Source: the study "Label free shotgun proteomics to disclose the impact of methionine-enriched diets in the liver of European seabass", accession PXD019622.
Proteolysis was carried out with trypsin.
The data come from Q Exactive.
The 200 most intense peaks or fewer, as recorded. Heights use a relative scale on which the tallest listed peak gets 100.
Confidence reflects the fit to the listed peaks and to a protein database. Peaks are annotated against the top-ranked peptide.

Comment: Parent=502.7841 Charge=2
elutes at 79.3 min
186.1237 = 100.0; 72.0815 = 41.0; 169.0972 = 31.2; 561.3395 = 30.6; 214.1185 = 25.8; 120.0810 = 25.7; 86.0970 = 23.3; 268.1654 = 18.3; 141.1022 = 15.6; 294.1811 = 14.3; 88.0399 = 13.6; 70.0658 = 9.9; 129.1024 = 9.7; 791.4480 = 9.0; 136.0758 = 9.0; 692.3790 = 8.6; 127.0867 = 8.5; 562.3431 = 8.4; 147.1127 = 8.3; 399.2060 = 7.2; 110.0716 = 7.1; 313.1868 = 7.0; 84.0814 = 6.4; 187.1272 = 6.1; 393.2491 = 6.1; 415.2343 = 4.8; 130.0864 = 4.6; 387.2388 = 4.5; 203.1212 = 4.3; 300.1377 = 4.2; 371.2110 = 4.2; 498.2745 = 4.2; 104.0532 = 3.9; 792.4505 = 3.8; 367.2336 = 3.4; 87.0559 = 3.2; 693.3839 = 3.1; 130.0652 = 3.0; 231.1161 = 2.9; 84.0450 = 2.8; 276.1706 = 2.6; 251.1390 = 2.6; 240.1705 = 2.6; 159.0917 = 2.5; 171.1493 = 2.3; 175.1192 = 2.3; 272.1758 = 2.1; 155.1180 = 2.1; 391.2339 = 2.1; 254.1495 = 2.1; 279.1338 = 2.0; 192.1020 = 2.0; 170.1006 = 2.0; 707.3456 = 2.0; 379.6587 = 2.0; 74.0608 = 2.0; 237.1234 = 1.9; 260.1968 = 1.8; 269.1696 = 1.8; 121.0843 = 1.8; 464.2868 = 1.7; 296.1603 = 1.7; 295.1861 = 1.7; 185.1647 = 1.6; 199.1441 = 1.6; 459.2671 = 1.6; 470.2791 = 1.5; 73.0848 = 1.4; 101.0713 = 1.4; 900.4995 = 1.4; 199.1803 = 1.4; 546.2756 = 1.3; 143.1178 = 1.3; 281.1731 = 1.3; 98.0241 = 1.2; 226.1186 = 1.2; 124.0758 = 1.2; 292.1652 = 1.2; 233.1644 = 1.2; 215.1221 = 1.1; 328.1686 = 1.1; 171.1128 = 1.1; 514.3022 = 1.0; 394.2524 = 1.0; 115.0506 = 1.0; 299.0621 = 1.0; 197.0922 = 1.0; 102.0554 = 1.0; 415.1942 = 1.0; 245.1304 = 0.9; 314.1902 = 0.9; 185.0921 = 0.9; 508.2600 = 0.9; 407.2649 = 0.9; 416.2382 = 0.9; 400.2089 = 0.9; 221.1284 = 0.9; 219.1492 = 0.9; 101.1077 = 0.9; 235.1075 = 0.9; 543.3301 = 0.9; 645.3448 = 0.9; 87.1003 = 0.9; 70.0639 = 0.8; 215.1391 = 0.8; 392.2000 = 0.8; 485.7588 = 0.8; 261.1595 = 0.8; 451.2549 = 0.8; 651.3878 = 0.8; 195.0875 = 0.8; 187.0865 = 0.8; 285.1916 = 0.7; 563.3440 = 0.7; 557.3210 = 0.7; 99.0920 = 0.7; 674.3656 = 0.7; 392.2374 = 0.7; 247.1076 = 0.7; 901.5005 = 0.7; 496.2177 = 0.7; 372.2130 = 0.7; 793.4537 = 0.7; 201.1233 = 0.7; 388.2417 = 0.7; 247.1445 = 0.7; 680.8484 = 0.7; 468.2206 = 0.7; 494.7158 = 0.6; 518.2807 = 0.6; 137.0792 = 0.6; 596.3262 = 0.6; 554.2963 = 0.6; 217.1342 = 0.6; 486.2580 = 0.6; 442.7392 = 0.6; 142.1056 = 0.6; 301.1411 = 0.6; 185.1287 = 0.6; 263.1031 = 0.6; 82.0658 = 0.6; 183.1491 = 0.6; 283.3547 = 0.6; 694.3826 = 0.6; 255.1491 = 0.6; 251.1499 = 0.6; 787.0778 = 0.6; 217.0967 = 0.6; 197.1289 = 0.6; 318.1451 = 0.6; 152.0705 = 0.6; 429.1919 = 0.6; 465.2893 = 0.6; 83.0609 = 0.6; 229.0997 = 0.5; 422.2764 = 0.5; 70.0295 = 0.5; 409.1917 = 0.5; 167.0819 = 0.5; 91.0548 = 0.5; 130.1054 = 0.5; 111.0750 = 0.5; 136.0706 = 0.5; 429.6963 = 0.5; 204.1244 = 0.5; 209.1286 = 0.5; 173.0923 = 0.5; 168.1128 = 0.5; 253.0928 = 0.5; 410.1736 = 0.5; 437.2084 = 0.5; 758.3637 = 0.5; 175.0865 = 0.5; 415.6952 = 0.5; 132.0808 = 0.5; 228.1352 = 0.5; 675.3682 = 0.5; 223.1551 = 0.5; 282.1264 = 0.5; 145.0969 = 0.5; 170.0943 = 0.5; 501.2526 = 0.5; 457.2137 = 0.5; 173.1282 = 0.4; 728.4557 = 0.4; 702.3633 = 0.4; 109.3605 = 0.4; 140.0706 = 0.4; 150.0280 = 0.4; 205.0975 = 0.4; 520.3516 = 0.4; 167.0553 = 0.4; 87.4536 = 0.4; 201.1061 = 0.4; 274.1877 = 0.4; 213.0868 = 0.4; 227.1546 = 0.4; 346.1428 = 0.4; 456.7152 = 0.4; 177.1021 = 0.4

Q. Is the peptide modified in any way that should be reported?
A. No, none to report.

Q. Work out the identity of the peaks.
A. 147.1127 (y1 +K); 294.1811 (y2 +F); 393.2491 (y3 +V); 464.2868 (y4 +A); 561.3395 (y5 +P); 281.1731 (y5++); 692.3790 (y6 +M); 791.4480 (y7 +V); 214.1185 (b2 +NV); 313.1868 (b3 +V); 129.1024 (y1-H2O); 130.0864 (y1-NH3); 276.1706 (y2-H2O); 197.0922 (b2-NH3); 296.1603 (b3-NH3); 87.0559 (a1); 186.1237 (a2); 285.1916 (a3); 141.1022 (PA-CO internal); 143.1178 (AV-CO internal); 169.0972 (PA internal); 171.1128 (AV internal); 171.1493 (VV-CO internal); 199.1441 (VV internal); 201.1061 (MP-CO internal); 203.1212 (VM-CO internal); 219.1492 (VF-CO internal); 229.0997 (MP internal); 231.1161 (VM internal); 247.1445 (VF internal); 268.1654 (PAV internal); 300.1377 (MPA internal); 328.1686 (VMP internal); 399.2060 (VMPA internal); 415.2343 (PAVF internal); 70.0658 (Imm-P); 72.0815 (Imm-V); 84.0814 (Imm-K-NH3); 101.1077 (Imm-K); 104.0532 (Imm-M); 120.0810 (Imm-F); 73.0848 (Imm-V isotope); 121.0843 (Imm-F isotope); 130.1054 (y1-H2O isotope); 142.1056 (PA-CO internal isotope); 170.1006 (PA internal isotope); 187.1272 (a2 isotope); 204.1244 (VM-CO internal isotope); 215.1221 (b2 isotope); 269.1696 (PAV internal isotope); 295.1861 (y2 isotope); 301.1411 (MPA internal isotope); 314.1902 (b3 isotope); 394.2524 (y3 isotope); 400.2089 (VMPA internal isotope); 416.2382 (PAVF internal isotope); 465.2893 (y4 isotope); 562.3431 (y5 isotope); 563.3440 (y5 2nd isotope); 693.3839 (y6 isotope); 694.3826 (y6 2nd isotope); 792.4505 (y7 isotope); 793.4537 (y7 2nd isotope)

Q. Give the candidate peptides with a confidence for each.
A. NVVMPAVFK, probability 99%

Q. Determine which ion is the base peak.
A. m/z 186.1237 is assigned as a2, that is, the first 2 residues (NV), charge 1+, minus CO.